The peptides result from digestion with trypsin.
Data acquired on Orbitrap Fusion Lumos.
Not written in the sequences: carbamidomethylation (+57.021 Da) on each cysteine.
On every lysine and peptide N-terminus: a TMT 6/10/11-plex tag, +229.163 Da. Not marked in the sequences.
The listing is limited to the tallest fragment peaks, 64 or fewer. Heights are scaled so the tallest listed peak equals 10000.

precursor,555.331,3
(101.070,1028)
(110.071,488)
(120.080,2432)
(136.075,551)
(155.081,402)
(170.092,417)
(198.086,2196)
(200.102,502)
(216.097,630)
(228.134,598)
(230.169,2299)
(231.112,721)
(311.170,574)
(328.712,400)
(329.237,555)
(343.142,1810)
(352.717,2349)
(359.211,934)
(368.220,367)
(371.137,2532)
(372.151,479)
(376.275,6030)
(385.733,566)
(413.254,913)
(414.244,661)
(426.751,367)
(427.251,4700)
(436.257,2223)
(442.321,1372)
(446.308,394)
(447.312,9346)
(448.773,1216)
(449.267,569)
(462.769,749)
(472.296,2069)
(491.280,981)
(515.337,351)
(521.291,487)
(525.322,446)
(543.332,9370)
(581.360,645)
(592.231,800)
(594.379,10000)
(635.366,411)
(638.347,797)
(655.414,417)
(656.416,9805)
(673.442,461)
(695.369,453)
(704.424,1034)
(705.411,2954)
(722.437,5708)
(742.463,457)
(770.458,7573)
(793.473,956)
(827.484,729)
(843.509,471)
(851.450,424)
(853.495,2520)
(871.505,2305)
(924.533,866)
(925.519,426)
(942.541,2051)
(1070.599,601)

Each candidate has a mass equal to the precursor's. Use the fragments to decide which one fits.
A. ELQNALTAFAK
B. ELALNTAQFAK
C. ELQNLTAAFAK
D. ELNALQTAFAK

Option B. The matched b and y ions number 6 for A, 13 for B, 7 for C and 7 for D.

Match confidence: 99%
Annotation: {"101.070": "Q immonium", "120.080": "F immonium", "198.086": "internal NT-H2O", "200.102": "internal AQ", "216.097": "internal NT", "228.134": "internal LN", "230.169": "cleaved tag", "359.211": "b(1)", "376.275": "y(1)", "447.312": "y(2)", "472.296": "b(2)", "515.337": "a(3)", "525.322": "b(3)-H2O", "543.332": "b(3)", "594.379": "y(3)", "656.416": "b(4)", "704.424": "y(4)-H2O", "705.411": "y(4)-NH3", "722.437": "y(4)", "742.463": "a(5)", "770.458": "b(5)", "793.473": "y(5)", "843.509": "a(6)", "853.495": "b(6)-H2O", "871.505": "b(6)", "924.533": "b(7)-H2O", "925.519": "b(7)-NH3", "942.541": "b(7)", "1070.599": "b(8)"}